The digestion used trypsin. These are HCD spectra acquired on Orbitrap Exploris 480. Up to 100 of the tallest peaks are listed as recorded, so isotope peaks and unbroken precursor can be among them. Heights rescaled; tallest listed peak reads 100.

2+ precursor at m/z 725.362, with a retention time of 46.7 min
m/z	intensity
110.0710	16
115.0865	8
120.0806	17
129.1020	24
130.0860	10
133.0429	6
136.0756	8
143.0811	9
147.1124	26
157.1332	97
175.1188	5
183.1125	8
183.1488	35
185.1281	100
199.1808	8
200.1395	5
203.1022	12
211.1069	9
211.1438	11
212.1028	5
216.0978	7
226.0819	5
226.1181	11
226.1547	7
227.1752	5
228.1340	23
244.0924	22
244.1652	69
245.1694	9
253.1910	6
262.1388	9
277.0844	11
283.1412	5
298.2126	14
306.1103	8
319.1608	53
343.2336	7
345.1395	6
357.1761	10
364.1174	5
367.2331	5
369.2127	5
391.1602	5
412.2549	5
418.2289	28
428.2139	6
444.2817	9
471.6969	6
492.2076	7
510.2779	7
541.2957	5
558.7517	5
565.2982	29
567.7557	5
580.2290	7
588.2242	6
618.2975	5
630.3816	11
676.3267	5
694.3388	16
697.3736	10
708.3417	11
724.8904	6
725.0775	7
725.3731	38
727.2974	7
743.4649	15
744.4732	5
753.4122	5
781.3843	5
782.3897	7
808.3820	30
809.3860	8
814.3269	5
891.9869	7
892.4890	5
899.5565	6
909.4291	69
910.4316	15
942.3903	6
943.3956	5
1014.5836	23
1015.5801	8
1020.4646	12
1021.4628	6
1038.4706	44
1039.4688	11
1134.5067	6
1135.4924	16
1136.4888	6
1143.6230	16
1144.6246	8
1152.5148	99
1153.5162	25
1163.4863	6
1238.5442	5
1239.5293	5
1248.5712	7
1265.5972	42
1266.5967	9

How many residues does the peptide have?
Residues: 13.

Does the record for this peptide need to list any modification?
No, none.

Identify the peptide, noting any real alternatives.
ALLNETNEFVGDK
Est. probability: 99%

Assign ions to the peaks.
147.11 [y1], 262.14 [y2], 319.16 [y3], 418.23 [y4], 565.30 [y5], 694.34 [y6], 808.38 [y7], 909.43 [y8], 1038.47 [y9], 1152.51 [y10], 1265.60 [y11], 185.13 [b2], 298.21 [b3], 412.25 [b4], 541.30 [b5], 129.10 [y1-H2O], 130.09 [y1-NH3], 676.33 [y6-H2O], 1020.46 [y9-H2O], 1134.51 [y10-H2O], 1135.49 [y10-NH3], 567.76 [y10-H2O++], 1248.57 [y11-NH3], 157.13 [a2], 199.18 [internal LL-CO], 200.14 [internal LN-CO], 216.10 [internal TN], 226.08 [internal NE-H2O], 227.18 [internal LL], 228.13 [internal LN], 244.09 [internal NE], 345.14 [internal NET], 357.18 [internal LNE], 391.16 [internal NEF], 492.21 [internal TNEF], 120.08 [Imm-F], 809.39 [y7 M+1], 910.43 [y8 M+1], 1021.46 [y9-H2O M+1], 1039.47 [y9 M+1], 1136.49 [y10-NH3 M+1], 1153.52 [y10 M+1], 1266.60 [y11 M+1]

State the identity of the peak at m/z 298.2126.
m/z: 298.2126 | Ion: b3 | Description: the first 3 residues (ALL), charge 1+